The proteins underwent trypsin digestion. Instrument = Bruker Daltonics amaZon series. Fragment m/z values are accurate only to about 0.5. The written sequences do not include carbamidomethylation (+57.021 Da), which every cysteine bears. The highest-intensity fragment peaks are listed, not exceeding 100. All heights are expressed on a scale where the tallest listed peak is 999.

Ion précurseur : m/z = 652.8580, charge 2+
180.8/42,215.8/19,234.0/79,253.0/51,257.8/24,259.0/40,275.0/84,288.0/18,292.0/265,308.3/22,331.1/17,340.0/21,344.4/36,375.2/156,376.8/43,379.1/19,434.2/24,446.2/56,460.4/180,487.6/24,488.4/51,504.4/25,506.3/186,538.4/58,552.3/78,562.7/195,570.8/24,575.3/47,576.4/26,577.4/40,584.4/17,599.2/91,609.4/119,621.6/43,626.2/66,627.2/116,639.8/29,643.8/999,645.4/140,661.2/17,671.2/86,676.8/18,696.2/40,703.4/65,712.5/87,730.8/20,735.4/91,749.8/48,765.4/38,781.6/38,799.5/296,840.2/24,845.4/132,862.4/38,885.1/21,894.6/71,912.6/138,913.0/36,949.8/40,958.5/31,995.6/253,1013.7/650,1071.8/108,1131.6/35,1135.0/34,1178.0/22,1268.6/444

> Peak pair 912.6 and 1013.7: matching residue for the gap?
The gap is 101.1, which matches threonine (T), residue mass 101.0.

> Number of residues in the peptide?
Peptide length = 11 residues.

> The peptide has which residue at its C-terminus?
Lysine, K.

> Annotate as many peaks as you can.
460.4 is y4, 712.5 is y6 +HD, 799.5 is y7 +S, 912.6 is y8 +I, 1013.7 is y9 +T, 292.0 is b2 +YQ, 506.3 is b4 +TI, 845.4 is b7 +SHD, 958.5 is b8 +L, 781.6 is y7-H2O, 894.6 is y8-H2O, 995.6 is y9-H2O, 275.0 is b2-NH3, 375.2 is b3-H2O, 488.4 is b4-H2O, 643.8 is prec-H2O++

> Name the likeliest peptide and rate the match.
YQTISHDLLSK [near certain]

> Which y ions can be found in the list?
y4, y6, y7, y8 and y9.

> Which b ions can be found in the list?
b2, b4, b7 and b8.